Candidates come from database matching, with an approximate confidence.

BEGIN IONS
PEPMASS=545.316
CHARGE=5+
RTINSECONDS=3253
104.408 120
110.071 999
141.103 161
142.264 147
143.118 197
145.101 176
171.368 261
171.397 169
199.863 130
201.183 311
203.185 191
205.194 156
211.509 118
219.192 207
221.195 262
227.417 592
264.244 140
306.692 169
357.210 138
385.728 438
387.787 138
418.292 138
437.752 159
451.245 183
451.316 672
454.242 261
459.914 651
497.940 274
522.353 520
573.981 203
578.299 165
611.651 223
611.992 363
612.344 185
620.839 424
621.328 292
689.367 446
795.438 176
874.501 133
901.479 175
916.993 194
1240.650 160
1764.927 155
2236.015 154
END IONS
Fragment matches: 451.316 y1, 522.353 y2, 418.292 b1, 306.692 b3++, 357.210 b4++, 385.728 b5++, 901.479 b6, 451.245 b6++, 1240.650 b9, 620.839 b9++, 689.367 b10++, 459.914 b10+++, 795.438 b12++, 916.993 b14++, 611.651 b14+++, 110.071 imm. H
Top candidate: [iTRAQ8plex]-IGHTGMPIEHIVENVVAVAK[iTRAQ8plex] (99%)
PTMs: an iTRAQ 8-plex tag on the N-terminus and an iTRAQ 8-plex tag on K20
Calculated mass: 2721.5461 Da
Explained intensity: 50%
Backbone bonds with an ion: 11 of 19

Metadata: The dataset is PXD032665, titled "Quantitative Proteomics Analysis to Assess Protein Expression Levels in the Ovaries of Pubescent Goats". The sample was obtained from Capra hircus. Recorded for this sample: strain: Anhui white goat; material: ovary; itraq mix: prepubertal and pubertal ovaries. Protein cleavage by trypsin. Measurements were performed with Q Exactive HF as the instrument.